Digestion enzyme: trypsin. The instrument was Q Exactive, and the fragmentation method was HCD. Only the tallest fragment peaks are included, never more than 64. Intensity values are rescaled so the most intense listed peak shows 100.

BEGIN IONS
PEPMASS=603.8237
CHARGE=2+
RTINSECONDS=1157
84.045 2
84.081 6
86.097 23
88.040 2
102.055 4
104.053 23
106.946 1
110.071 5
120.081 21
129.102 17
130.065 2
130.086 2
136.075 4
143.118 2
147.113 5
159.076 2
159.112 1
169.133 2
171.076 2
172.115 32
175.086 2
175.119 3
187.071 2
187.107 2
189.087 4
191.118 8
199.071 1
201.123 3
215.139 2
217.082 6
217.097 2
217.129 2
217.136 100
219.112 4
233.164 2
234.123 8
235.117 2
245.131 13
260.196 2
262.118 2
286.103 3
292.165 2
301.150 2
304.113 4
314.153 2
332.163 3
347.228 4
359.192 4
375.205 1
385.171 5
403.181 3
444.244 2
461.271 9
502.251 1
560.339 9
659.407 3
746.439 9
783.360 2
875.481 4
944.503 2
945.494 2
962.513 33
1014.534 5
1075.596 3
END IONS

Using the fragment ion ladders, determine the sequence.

Precursor m/z 603.8237, charge 2+, neutral mass 1205.633 Da.

From a start of water plus a proton (19.018), the y ions read from the C-terminal end:
y1 147.113: +128.095 = K
y2 260.196: +113.083 = L/I
y3 347.228: +87.032 = S
y4 461.271: +114.043 = N
y5 560.339: +99.068 = V
y6 659.407: +99.068 = V
y7 746.439: +87.032 = S
y8 875.481: +129.042 = E
y9 962.513: +87.032 = S
y10 1075.596: +113.083 = L/I
From the final y ion to the full peptide (MH+): 131.04 = M

Starting from a proton (1.007), the b series reads from the N-terminus:
b2 245.131: +244.124 = a gap that could be F + P, or L/I + M
b3 332.163: +87.032 = S

The peptide MISESVVNSLK is the match, with a theoretical mass of 1205.633 Da. The mass differences alone cannot distinguish L from I.

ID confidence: 0.99
Assignments: 217.136 [a2] | 962.513 [y9] | 86.097 [imm L/I] | 104.053 [imm M] | 129.102 [y1-18] | 245.131 [b2] | 461.271 [y4] | 560.339 [y5] | 746.439 [y7] | 84.081 [imm K-17] | 217.082 [internal SE] | 147.113 [y1] | 189.087 [internal SE-28] | 347.228 [y3] | 875.481 [y8] | 304.113 [internal SES] | 102.055 [imm E] | 286.103 [internal SES-18] | 1075.596 [y10] | 403.181 [internal SESV] | 332.163 [b3] | 659.407 [y6] | 201.123 [internal IS] | 944.503 [y9-18] | 130.086 [y1-17] | 444.244 [y4-17] | 260.196 [y2] | 945.494 [y9-17] | 314.153 [b3-18] | 84.045 [imm E-18] | 187.107 [internal SV] | 301.150 [internal VNS] | 199.071 [internal SE-18] | 159.112 [internal SV-28]